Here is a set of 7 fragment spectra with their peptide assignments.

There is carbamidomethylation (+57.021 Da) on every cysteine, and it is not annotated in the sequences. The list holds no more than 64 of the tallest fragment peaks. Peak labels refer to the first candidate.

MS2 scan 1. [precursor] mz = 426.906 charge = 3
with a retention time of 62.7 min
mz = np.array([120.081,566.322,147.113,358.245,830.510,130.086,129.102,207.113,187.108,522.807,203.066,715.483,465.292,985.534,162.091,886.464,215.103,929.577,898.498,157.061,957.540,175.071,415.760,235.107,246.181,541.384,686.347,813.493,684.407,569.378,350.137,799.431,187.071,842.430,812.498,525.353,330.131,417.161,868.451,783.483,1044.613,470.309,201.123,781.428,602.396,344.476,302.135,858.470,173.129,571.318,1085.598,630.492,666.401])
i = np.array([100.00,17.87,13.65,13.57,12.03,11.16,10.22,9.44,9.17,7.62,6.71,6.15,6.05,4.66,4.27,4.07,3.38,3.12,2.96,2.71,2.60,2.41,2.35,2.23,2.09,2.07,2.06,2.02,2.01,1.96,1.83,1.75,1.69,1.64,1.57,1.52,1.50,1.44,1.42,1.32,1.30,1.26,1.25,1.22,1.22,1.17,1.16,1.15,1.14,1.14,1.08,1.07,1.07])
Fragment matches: 147.113 [y1], 246.181 [y2], 602.396 [y5], 715.483 [y6], 358.245 [y6^2+], 830.510 [y7], 415.760 [y7^2+], 929.577 [y8], 465.292 [y8^2+], 1044.613 [y9], 522.807 [y9^2+], 566.322 [y10^2+], 235.107 [b2], 350.137 [b3], 129.102 [y1-H2O], 130.086 [y1-NH3], 812.498 [y7-H2O], 207.113 [a2], 173.129 [internal-VT-CO], 175.071 [internal-SD-CO], 187.108 [internal-DV-CO], 201.123 [internal-VT], 203.066 [internal-SD], 215.103 [internal-DV], 302.135 [internal-SDV], 330.131 [internal-DVD], 417.161 [internal-SDVD], 470.309 [internal-IRVT], 120.081 [immonium F]
Best candidate: FSDVDIRVTVK - 99%
Modifications: none
Chemical formula: C57H95N15O18
Calculated monoisotopic mass: 1277.6980 Da
Backbone bonds with an ion: 8 of 10
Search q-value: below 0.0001

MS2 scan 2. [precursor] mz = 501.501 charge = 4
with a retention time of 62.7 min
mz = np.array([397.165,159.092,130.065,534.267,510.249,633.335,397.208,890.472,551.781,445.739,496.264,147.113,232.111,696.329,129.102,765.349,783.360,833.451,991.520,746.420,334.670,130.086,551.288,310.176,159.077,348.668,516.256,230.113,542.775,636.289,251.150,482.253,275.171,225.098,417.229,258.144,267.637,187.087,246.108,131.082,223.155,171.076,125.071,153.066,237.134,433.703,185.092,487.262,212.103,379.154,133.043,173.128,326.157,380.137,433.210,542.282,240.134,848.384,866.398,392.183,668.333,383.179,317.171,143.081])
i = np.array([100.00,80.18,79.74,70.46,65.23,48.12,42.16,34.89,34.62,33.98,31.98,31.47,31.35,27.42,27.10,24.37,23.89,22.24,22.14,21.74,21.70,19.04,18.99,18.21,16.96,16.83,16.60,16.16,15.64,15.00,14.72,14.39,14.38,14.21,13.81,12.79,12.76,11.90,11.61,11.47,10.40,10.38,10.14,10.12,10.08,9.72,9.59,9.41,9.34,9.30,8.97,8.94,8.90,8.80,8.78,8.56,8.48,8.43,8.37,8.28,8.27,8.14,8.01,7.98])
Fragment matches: 147.113 [y1], 310.176 [y2], 397.208 [y3], 534.267 [y4], 267.637 [y4^2+], 633.335 [y5], 317.171 [y5^2+], 746.420 [y6], 833.451 [y7], 417.229 [y7^2+], 890.472 [y8], 445.739 [y8^2+], 991.520 [y9], 496.264 [y9^2+], 397.165 [b3], 510.249 [b4], 696.329 [b5], 348.668 [b5^2+], 783.360 [b6], 392.183 [b6^2+], 129.102 [y1-H2O], 130.086 [y1-NH3], 516.256 [y4-H2O], 487.262 [y9-H2O^2+], 551.288 [y10-H2O^2+], 551.781 [y10-NH3^2+], 379.154 [b3-H2O], 765.349 [b6-H2O], 383.179 [b6-H2O^2+], 866.398 [b7-H2O], 433.703 [b7-H2O^2+], 133.043 [a1], 232.111 [a2], 482.253 [a4], 668.333 [precursor^3+], 131.082 [internal-TG-CO], 159.077 [internal-TG], 212.103 [internal-TQ-H2O], 223.155 [internal-HI-CO], 225.098 [internal-HS], 230.113 [internal-TQ], 237.134 [internal-VH], 240.134 [internal-GSL-H2O], 246.108 [internal-TGS], 251.150 [internal-HI], 258.144 [internal-GSL], 159.092 [immonium W]
Best candidate: CVHIWSTQTGSLVHSYK - 99%
Modifications: only the fixed ones
Chemical formula: C89H135N25O26S
Calculated monoisotopic mass: 2001.9731 Da
Backbone bonds with an ion: 13 of 16
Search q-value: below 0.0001

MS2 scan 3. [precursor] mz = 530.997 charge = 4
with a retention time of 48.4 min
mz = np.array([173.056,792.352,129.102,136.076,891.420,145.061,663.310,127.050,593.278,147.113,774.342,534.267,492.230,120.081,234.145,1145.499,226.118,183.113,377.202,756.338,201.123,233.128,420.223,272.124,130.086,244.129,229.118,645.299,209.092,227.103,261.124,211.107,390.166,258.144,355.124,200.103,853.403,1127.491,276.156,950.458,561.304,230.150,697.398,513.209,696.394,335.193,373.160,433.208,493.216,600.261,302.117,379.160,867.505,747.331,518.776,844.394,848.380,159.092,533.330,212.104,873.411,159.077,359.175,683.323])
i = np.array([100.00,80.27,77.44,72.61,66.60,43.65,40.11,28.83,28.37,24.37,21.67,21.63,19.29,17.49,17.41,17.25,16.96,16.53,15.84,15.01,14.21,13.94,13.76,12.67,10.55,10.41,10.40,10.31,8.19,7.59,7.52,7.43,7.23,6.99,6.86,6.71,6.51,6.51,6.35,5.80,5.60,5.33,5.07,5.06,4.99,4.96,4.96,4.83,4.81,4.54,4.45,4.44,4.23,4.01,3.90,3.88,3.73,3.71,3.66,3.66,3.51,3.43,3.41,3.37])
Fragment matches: 147.113 [y1], 276.156 [y2], 377.202 [y3], 492.230 [y4], 593.278 [y5], 756.338 [y6], 1145.499 [y9], 853.403 [y14^2+], 173.056 [b2], 600.261 [b6], 747.331 [b7], 848.380 [b8], 683.323 [b12^2+], 129.102 [y1-H2O], 130.086 [y1-NH3], 258.144 [y2-H2O], 1127.491 [y9-H2O], 844.394 [y14-H2O^2+], 145.061 [a2], 230.150 [internal-TK], 233.128 [internal-PY-CO], 244.129 [internal-DK], 261.124 [internal-PY], 390.166 [internal-PYE], 433.208 [internal-PSFT], 561.304 [internal-PSFTK], 120.081 [immonium F], 136.076 [immonium Y]
Best candidate: GDDKPSFTKPYEYTDTEK - 99%
Modifications: none
Chemical formula: C94H137N21O35
Calculated monoisotopic mass: 2119.9586 Da
Backbone bonds with an ion: 12 of 17
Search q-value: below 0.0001

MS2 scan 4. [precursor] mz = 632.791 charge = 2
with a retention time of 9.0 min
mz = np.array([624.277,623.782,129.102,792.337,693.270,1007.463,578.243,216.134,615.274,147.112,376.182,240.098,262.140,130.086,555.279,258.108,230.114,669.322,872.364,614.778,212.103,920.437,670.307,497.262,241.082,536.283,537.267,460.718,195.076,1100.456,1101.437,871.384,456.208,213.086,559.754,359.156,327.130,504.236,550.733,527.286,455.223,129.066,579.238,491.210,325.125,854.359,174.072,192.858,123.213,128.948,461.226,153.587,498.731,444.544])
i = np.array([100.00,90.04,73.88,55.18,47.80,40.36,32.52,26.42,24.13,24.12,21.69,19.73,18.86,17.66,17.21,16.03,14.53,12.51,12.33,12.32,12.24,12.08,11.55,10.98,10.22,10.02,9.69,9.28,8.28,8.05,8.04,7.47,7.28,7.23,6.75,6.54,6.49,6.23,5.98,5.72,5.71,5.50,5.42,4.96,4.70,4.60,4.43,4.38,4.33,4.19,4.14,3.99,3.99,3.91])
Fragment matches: 147.112 [y1], 262.140 [y2], 376.182 [y3], 491.210 [y4], 578.243 [y5], 693.270 [y6], 792.337 [y7], 920.437 [y8], 460.718 [y8^2+], 1007.463 [y9], 504.236 [y9^2+], 258.108 [b2], 129.102 [y1-H2O], 130.086 [y1-NH3], 359.156 [y3-NH3], 559.754 [y10-H2O^2+], 240.098 [b2-H2O], 241.082 [b2-NH3], 327.130 [b3-H2O], 455.223 [b4-H2O], 456.208 [b4-NH3], 555.279 [b5-NH3], 669.322 [b6-H2O], 670.307 [b6-NH3], 871.384 [b8-H2O], 872.364 [b8-NH3], 1100.456 [b10-H2O], 1101.437 [b10-NH3], 550.733 [b10-H2O^2+], 230.114 [a2], 623.782 [precursor-H2O^2+], 624.277 [precursor-NH3^2+], 216.134 [internal-SK]
Best candidate: QESKVDSDNDK - 90%
Modifications: none
Chemical formula: C49H81N15O24
Calculated monoisotopic mass: 1263.5579 Da
Backbone bonds with an ion: 9 of 10
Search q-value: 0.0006

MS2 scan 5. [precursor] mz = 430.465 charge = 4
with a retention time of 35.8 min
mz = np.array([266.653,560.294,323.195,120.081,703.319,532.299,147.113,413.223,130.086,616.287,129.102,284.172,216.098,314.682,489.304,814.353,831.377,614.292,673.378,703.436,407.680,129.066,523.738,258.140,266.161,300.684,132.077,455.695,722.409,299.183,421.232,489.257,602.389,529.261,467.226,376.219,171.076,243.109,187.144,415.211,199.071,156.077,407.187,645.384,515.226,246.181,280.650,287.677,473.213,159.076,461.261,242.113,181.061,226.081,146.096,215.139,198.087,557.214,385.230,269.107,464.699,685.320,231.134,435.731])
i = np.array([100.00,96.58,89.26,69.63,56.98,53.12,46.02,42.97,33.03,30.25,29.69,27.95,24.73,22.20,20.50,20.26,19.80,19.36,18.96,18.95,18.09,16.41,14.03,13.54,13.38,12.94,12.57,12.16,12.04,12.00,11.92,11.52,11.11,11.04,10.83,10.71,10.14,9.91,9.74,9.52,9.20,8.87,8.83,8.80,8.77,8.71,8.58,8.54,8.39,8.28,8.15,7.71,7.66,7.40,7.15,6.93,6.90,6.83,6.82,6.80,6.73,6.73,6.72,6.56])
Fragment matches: 147.113 [y1], 284.172 [y2], 415.211 [y3], 616.287 [y5], 703.319 [y6], 831.377 [y7], 473.213 [y8^2+], 523.738 [y9^2+], 299.183 [b3], 413.223 [b4], 560.294 [b5], 280.650 [b5^2+], 673.378 [b6], 129.102 [y1-H2O], 130.086 [y1-NH3], 266.161 [y2-H2O], 814.353 [y7-NH3], 407.187 [y7-H2O^2+], 407.680 [y7-NH3^2+], 464.699 [y8-NH3^2+], 515.226 [y9-NH3^2+], 435.731 [b8-H2O^2+], 385.230 [a4], 532.299 [a5], 645.384 [a6], 187.144 [internal-LT-CO], 198.087 [internal-TN-H2O], 215.139 [internal-LT], 216.098 [internal-TN], 243.109 [internal-NQ], 269.107 [internal-MH], 489.257 [internal-ARNF], 120.081 [immonium F]
Best candidate: AARNFLTNQSSNMHK - 99%
Modifications: none
Chemical formula: C71H115N25O23S
Calculated monoisotopic mass: 1717.8318 Da
Backbone bonds with an ion: 11 of 14
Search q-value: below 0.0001

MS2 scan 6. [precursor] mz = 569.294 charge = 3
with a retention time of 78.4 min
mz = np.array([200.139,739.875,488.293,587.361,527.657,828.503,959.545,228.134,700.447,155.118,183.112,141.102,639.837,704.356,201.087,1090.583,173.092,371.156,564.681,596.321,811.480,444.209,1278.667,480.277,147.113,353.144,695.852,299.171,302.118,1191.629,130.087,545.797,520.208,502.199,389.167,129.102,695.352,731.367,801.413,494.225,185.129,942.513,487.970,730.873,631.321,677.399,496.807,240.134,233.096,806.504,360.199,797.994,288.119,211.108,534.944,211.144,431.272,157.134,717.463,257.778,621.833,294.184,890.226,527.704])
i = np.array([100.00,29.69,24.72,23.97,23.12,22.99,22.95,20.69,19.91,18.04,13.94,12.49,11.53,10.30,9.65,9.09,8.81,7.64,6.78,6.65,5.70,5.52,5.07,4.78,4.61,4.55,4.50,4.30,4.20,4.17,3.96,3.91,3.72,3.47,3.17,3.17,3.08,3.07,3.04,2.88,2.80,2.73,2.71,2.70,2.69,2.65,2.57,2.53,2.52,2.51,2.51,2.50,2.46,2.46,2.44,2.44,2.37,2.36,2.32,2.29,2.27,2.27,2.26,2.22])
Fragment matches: 147.113 [y1], 431.272 [y3], 488.293 [y4], 587.361 [y5], 294.184 [y5^2+], 700.447 [y6], 828.503 [y7], 959.545 [y8], 480.277 [y8^2+], 1090.583 [y9], 545.797 [y9^2+], 1191.629 [y10], 596.321 [y10^2+], 1278.667 [y11], 639.837 [y11^2+], 704.356 [y12^2+], 739.875 [y13^2+], 228.134 [b2], 299.171 [b3], 129.102 [y1-H2O], 130.087 [y1-NH3], 811.480 [y7-NH3], 942.513 [y8-NH3], 631.321 [y11-NH3^2+], 695.352 [y12-H2O^2+], 730.873 [y13-H2O^2+], 731.367 [y13-NH3^2+], 211.108 [b2-NH3], 200.139 [a2], 157.134 [internal-IA-CO], 173.092 [internal-AE-CO], 185.129 [internal-IA], 201.087 [internal-AE], 233.096 [internal-TM], 288.119 [internal-AES], 389.167 [internal-AEST], 695.852 [y12-H2O^2+ M+1]
Best candidate: NIAESTMMQIVGRQK - 99%
Modifications: none
Chemical formula: C70H124N22O23S2
Calculated monoisotopic mass: 1704.8651 Da
Backbone bonds with an ion: 12 of 14
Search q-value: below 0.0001

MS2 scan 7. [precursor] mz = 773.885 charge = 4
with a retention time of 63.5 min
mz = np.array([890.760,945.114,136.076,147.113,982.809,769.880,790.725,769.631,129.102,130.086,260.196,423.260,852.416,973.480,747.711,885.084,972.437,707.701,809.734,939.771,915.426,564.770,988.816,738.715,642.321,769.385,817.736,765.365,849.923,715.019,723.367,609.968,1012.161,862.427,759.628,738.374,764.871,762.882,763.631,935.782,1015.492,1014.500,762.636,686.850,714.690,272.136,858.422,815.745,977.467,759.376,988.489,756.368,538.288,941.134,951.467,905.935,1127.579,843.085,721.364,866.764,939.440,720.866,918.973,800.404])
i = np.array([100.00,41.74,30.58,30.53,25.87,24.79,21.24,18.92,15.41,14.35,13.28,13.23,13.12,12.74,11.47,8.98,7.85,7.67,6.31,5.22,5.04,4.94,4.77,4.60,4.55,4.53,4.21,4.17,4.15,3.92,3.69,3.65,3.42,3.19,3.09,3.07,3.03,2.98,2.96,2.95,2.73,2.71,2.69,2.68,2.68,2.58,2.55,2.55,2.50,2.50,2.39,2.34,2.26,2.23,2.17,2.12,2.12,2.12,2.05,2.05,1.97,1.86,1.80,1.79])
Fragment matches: 147.113 [y1], 260.196 [y2], 423.260 [y3], 538.288 [y4], 723.367 [y6], 852.416 [y7], 862.427 [y15^2+], 918.973 [y16^2+], 707.701 [y18^3+], 817.736 [y21^3+], 941.134 [y24^3+], 272.136 [b2], 642.321 [b5], 972.437 [b8], 564.770 [b9^2+], 720.866 [b12^2+], 609.968 [b15^3+], 714.690 [b18^3+], 747.711 [b19^3+], 790.725 [b20^3+], 809.734 [b21^3+], 890.760 [b23^3+], 945.114 [b24^3+], 982.809 [b25^3+], 129.102 [y1-H2O], 130.086 [y1-NH3], 738.374 [y13-NH3^2+], 905.935 [b15-NH3^2+], 769.385 [precursor-H2O^4+], 769.631 [precursor-NH3^4+], 136.076 [immonium Y], 715.019 [b18^3+ M+1], 721.364 [b12^2+ M+1], 769.880 [precursor-NH3^4+ M+1]
Best candidate: RDQIETNDRQLACARINSVEGQDYLK - 99%
Modifications: only the fixed ones
Chemical formula: C127H210N42O46S
Calculated monoisotopic mass: 3091.5105 Da
Backbone bonds with an ion: 16 of 25
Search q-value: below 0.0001

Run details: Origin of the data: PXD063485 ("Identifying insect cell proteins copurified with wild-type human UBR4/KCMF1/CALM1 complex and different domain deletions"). The specimen is from Trichoplusia ni. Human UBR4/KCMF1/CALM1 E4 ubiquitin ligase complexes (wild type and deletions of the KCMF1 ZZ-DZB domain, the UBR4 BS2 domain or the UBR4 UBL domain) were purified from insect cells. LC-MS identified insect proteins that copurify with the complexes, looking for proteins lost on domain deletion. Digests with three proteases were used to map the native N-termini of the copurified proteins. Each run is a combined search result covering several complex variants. Conditions of this sample: strain: High Five cells; material: purified recombinant human UBR4/KCMF1/CALM1 complex with copurified insect proteins; extract: HisTrap affinity and size-exclusion purification. The protease used was trypsin. The fragmentation method was HCD, and the measurements were made on Orbitrap Exploris 480.